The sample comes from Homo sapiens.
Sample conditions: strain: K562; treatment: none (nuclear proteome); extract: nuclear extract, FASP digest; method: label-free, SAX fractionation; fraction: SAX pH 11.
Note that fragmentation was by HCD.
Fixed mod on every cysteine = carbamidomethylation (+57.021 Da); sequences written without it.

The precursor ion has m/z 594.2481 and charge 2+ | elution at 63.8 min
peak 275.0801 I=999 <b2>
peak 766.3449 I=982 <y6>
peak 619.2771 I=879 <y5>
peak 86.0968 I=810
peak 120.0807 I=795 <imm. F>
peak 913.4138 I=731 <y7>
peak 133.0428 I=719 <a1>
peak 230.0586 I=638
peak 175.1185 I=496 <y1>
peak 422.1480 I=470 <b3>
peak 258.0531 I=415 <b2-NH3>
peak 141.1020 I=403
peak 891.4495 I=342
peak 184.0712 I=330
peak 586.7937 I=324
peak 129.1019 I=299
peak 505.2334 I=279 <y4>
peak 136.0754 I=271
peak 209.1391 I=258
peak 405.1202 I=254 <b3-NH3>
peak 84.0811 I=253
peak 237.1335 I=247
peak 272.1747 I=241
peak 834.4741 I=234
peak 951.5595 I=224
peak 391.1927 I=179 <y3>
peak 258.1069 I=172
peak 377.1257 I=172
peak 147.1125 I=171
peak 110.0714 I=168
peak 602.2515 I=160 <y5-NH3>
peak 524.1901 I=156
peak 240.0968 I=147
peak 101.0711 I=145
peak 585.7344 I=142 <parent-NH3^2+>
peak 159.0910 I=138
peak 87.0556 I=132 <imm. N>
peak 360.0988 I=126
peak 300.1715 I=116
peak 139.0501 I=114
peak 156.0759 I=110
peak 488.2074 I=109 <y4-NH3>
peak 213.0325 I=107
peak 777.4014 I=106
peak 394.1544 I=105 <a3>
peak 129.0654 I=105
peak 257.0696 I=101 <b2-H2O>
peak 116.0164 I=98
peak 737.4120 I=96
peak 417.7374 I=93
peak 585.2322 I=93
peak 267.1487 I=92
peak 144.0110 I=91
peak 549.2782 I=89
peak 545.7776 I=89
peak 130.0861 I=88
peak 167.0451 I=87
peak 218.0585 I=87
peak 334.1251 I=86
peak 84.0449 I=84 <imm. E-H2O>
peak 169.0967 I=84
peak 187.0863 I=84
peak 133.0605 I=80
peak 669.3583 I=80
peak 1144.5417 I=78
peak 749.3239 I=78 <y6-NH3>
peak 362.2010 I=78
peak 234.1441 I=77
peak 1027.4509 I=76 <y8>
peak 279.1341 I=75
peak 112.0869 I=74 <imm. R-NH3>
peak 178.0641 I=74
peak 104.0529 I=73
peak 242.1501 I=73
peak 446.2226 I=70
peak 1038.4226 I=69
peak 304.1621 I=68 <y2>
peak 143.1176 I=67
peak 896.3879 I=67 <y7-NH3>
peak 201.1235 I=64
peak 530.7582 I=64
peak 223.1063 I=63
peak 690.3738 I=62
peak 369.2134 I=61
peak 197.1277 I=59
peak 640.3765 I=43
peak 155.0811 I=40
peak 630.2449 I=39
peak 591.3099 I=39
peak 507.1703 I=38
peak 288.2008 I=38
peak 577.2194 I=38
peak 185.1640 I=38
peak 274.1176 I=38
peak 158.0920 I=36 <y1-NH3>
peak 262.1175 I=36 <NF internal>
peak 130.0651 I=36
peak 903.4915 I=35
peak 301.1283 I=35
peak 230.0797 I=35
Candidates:
1. CNFFNNSER: very strong
Intensity explained: 46% | Protein: Cleavage and polyadenylation specificity factor subunit 1 (CPSF1, Q10570) | Location: 20-28 | Taxon: Homo sapiens